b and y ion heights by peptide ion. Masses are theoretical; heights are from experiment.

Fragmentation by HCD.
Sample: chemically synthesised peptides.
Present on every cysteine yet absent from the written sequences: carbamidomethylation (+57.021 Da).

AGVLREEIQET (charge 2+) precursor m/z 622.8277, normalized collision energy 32
1173.611 (1) y10+
1125.590 (11) b10+
1116.589 (1) y9+
1017.521 (6) y8+
996.547 (71) b9+
904.437 (5) y7+
868.489 (92) b8+
755.405 (100) b7+
626.362 (8) b6+
563.299 (8) b10++
498.777 (11) b9++
497.319 (12) b5+
434.748 (12) b8++
378.206 (15) b7++
377.167 (8) y3+
341.218 (2) b4+
313.685 (1) b6++
249.108 (13) y2+
228.134 (15) b3+
129.066 (5) b2+
120.066 (38) y1+

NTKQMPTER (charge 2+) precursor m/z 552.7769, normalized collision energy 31
990.504 (3) y8+
889.456 (36) y7+
761.361 (100) y6+
633.302 (57) y5+
603.292 (8) b5+
502.262 (55) y4+
495.755 (10) y8++
472.251 (11) b4+
445.232 (38) y7++
405.209 (2) y3+
344.193 (5) b3+
304.162 (2) y2+
216.098 (15) b2+
175.119 (17) y1+

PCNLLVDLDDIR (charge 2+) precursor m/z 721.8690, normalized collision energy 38
1345.678 (13) y11+
1185.647 (29) y10+
1071.604 (19) y9+
958.520 (57) y8+
845.436 (62) y7+
812.397 (3) b7+
746.368 (38) y6+
697.370 (4) b6+
631.341 (34) y5+
598.302 (12) b5+
518.257 (8) y4+
485.218 (40) b4+
403.230 (17) y3+
372.134 (65) b3+
288.203 (100) y2+
258.091 (47) b2+
175.119 (29) y1+

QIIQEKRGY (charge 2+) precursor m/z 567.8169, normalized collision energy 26
1006.568 (3) y8+
893.484 (100) y7+
780.400 (60) y6+
740.430 (1) b6+
652.341 (29) y5+
612.335 (5) b5+
523.299 (32) y4+
503.788 (17) y8++
483.293 (3) b4+
477.280 (7) b8++
448.769 (9) b7++
447.246 (45) y7++
395.204 (14) y3+
390.704 (8) y6++
355.234 (13) b3+
242.150 (45) b2+
239.103 (1) y2+
182.081 (1) y1+

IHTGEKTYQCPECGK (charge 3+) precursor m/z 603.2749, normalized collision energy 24
1142.460 (2) y9+
1058.526 (1) b9+
1041.413 (1) y8+
878.349 (2) y7+
847.867 (3) y14++
831.356 (1) b14++
802.845 (1) b13++
779.337 (100) y13++
750.291 (7) y6+
728.813 (16) y12++
722.830 (1) b12++
700.303 (1) y11++
635.781 (3) y10++
609.782 (3) b10++
590.260 (15) y5+
538.262 (2) b5+
529.767 (2) b9++
493.208 (1) y4+
375.649 (1) y6++
364.165 (4) y3+
352.198 (6) b3+
251.150 (47) b2+
204.134 (2) y2+
147.113 (2) y1+

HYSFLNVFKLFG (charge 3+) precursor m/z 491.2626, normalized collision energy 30
762.357 (70) b6+
710.424 (15) y6+
648.314 (54) b5+
611.355 (94) y5+
535.230 (100) b4+
464.287 (35) y4+
388.162 (24) b3+
336.192 (11) y3+
324.661 (13) b5++
301.130 (55) b2+
223.108 (26) y2+

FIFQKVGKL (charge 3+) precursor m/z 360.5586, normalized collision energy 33
819.509 (36) y7+
672.440 (36) y6+
544.382 (100) y5+
416.287 (59) y4+
410.258 (29) y7++
317.218 (78) y3+
272.694 (3) y5++
261.160 (34) b2+
260.197 (35) y2+
132.102 (47) y1+

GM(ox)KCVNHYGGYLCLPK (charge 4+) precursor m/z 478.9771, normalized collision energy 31
1283.530 (1) b11+
1120.466 (1) b10+
843.360 (2) b7+
698.810 (5) b12++
642.268 (28) b11++
630.364 (15) y5+
592.258 (1) b5+
560.737 (34) b10++
532.226 (6) b9++
517.280 (67) y4+
503.715 (5) b8++
422.184 (7) b7++
357.250 (21) y3+
315.686 (4) y5++
259.144 (4) y4++
244.166 (100) y2+
205.064 (6) b2+
147.113 (15) y1+

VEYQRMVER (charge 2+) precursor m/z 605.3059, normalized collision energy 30
1035.493 (47) b8+
534.270 (7) y4+
491.250 (100) y7++
409.719 (8) y6++
392.182 (8) b3+
229.118 (33) b2+
175.119 (74) y1+

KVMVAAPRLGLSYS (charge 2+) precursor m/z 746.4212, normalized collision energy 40
1363.740 (21) y13+
1264.672 (91) y12+
1133.631 (59) y11+
1034.563 (100) y10+
963.526 (44) y9+
892.489 (54) y8+
795.436 (5) y7+
639.335 (5) y6+
600.354 (4) b6+
529.317 (3) b5+
458.280 (5) b4+
359.211 (14) b3+
269.113 (7) y2+
228.171 (15) b2+
106.050 (2) y1+